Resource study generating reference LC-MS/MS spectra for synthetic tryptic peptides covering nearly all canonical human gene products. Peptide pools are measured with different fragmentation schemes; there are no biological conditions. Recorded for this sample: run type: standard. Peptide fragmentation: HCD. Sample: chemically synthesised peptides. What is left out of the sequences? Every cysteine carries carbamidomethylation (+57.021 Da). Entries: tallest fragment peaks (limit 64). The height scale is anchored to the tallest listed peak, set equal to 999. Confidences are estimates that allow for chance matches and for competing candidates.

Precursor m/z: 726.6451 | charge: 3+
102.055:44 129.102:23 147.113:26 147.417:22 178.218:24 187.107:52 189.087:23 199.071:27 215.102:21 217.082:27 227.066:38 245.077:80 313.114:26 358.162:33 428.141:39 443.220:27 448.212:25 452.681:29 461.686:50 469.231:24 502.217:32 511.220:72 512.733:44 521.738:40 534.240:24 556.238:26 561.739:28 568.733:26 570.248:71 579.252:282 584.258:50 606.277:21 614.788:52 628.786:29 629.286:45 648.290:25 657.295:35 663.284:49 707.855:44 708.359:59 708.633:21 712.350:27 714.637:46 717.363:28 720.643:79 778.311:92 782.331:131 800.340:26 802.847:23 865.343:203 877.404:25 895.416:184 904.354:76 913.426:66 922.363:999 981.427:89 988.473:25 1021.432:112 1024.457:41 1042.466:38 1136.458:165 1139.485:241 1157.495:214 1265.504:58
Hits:
* ESNDKPEIEDVGSDEEEEK, 0.99
Chemical formula: C87H136N22O43
Mass error: +0.1 ppm
Backbone bonds with an ion: 12 of 18
Peaks accounted for:
a1 102.055
y1-H2O 129.102
y1 147.113
DV-CO internal 187.107
a2 189.087
b2-H2O 199.071
DV internal 215.102
b2 217.082
ED-H2O internal 227.066
ED internal 245.077
b3-H2O 313.114
IED internal 358.162
b4-H2O 428.141
b8-H2O²⁺ 448.212
y8-H2O²⁺ 452.681
y8²⁺ 461.686
PEIE internal 469.231
y9-H2O²⁺ 502.217
y9²⁺ 511.220
b9-H2O²⁺ 512.733
b9²⁺ 521.738
y4 534.240
b5-H2O 556.238
y10²⁺ 568.733
b10-H2O²⁺ 570.248
b10²⁺ 579.252
PEIED internal 584.258
b11²⁺ 628.786
b12-H2O²⁺ 648.290
b12²⁺ 657.295
y5 663.284
parent-H2O³⁺ 720.643
y6 778.311
b7-H2O 782.331
b7 800.340
y14²⁺ 802.847
y7 865.343
b8-H2O 895.416
y8-H2O 904.354
b8 913.426
y8 922.363
y17²⁺ 981.427
y9 1021.432
b9-H2O 1024.457
b9 1042.466
y10 1136.458
b10-H2O 1139.485
b10 1157.495
y11 1265.504